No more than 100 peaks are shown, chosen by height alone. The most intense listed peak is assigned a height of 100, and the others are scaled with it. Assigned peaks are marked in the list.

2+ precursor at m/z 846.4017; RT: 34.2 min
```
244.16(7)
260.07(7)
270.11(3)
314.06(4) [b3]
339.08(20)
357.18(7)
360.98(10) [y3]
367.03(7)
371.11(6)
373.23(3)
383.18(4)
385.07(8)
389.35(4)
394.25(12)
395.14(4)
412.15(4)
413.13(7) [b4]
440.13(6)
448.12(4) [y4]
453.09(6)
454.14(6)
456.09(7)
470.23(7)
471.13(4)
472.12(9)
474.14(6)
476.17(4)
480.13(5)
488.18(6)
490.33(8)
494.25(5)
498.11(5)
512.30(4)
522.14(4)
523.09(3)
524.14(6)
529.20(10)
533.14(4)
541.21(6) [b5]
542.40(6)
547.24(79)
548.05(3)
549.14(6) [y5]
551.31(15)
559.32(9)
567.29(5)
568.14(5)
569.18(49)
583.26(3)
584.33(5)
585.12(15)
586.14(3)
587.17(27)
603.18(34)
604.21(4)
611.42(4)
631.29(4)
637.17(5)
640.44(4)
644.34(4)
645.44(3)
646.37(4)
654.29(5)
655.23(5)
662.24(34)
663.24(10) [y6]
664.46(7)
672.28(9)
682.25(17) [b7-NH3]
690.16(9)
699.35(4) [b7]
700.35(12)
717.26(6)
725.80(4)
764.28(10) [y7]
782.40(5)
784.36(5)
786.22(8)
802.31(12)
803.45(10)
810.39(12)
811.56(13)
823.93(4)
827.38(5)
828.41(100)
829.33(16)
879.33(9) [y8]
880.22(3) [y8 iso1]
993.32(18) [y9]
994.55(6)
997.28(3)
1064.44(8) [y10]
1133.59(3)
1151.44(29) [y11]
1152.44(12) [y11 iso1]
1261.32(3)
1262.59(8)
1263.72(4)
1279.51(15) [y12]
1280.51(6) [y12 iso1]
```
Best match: ELAVQSANDTNTSADR [90%]
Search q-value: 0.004 | Source protein: Flagellin (HNR31_001396, A0A7W0BXJ9) | Position in protein: 92-107 | Organism: Thermaerobacillus caldiproteolyticus | Precursor neutral mass: 1690.789 Da | Order taken from the database: E1-A3, A14-R16

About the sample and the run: Sample organism: Thermaerobacillus caldiproteolyticus. Conditions of this sample: strain: 1A02591; material: culture supernatant (secretome); medium: casein medium (0.3% casein, 0.2% yeast extract, artificial seawater, pH 7.5); time: 12 h growth at 55°C; extract: TCA/acetone precipitated proteins, trypsin digest; genome: JAEILW000000000. Digest: trypsin. Instrument and fragmentation method: LTQ Orbitrap Elite, CID. The fragment scans are low resolution (about ±0.5 m/z).